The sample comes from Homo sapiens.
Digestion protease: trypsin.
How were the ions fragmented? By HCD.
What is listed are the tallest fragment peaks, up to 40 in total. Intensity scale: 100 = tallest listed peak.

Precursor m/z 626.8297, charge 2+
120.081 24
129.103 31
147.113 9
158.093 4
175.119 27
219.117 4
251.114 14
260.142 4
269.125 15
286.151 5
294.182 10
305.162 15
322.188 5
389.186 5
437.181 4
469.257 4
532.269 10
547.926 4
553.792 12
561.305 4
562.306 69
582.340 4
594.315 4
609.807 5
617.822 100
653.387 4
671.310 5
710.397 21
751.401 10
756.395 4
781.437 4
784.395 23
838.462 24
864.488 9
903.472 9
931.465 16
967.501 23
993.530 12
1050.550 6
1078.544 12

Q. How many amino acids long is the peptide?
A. Number of residues: 11.

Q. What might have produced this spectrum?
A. {"EREGAGALFFR": "99%"}

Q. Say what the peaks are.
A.
mz,ion
120.08,immonium F
158.09,y1-NH3
175.12,y1
269.13,b2-NH3
286.15,b2
305.16,y2-NH3
322.19,y2
469.26,y3
553.79,y10-NH3^2
562.31,y10^2
582.34,y4
617.82,parent-H2O^2
653.39,y5
671.31,b7
710.40,y6
781.44,y7
784.40,b8
838.46,y8
903.47,a9
931.47,b9
967.50,y9
1078.54,b10

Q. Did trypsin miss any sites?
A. Cleavage did not occur after R2; the total is 1.

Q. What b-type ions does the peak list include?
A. b2, b7, b8, b9 and b10.

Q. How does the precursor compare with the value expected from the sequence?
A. The computed m/z is 626.8253; the error is therefore +7.0 ppm.